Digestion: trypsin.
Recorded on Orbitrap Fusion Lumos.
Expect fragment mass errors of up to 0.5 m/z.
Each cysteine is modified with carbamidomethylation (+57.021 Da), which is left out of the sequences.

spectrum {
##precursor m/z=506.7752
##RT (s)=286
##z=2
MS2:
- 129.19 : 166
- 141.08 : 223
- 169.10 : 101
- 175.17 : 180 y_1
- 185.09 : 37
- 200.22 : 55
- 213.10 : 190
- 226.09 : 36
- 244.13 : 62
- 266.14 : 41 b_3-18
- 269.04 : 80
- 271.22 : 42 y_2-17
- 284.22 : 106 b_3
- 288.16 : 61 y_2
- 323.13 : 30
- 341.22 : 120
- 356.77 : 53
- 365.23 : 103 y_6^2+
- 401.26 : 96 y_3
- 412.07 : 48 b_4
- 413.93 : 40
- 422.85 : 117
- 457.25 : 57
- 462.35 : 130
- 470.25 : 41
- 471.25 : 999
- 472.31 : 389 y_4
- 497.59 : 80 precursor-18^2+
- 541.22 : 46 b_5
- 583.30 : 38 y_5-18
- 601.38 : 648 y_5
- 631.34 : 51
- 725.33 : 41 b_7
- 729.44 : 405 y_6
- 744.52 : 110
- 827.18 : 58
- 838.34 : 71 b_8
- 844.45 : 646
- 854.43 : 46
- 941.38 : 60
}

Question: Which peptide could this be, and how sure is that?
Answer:
1. GPEQEALLR	confident

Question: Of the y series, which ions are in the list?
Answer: y1, y2, y3, y4, y5 and y6.

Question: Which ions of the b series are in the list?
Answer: b3, b4, b5, b7 and b8.

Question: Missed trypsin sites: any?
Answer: Missed cleavages: none.

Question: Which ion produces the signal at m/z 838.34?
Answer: The m/z 838.34 peak is b_8, meaning the first 8 residues (GPEQEALL), charge 1+.